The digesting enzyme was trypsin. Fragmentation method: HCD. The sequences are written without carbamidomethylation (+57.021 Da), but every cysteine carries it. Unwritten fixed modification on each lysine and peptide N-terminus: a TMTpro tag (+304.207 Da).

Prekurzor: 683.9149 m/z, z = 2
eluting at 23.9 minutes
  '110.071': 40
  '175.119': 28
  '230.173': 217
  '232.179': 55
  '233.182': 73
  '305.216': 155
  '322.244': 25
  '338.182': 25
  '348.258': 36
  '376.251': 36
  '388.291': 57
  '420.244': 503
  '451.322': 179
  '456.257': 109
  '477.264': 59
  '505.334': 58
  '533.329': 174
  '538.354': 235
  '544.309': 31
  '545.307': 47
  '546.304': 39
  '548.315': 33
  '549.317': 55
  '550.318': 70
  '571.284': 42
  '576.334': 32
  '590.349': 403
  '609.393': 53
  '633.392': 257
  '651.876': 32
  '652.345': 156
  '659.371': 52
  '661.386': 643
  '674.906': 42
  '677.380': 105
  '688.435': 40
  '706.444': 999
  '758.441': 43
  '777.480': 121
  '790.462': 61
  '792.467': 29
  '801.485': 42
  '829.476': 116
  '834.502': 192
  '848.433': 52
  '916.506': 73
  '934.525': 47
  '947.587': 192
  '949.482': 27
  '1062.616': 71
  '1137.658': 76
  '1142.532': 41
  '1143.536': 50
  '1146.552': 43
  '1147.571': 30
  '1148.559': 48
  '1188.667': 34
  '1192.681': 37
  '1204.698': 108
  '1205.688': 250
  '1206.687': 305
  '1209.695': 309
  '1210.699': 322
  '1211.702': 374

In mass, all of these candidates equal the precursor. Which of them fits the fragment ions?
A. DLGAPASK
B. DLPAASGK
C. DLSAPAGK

A; DLGAPASK. Ion matches (b and y): 14 for A, 6 for B and 6 for C.

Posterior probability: 0.99
Ion assignments:
whole tag	305.216
b(1)	420.244
y(1)	451.322
a(2)	505.334
b(2)	533.329
y(2)	538.354
b(3)	590.349
y(3)	609.393
a(4)	633.392
b(4)	661.386
precursor-H2O 2+	674.906
y(4)-H2O	688.435
y(4)	706.444
b(5)	758.441
y(5)	777.480
a(6)	801.485
b(6)	829.476
y(6)	834.502
b(7)	916.506
y(7)	947.587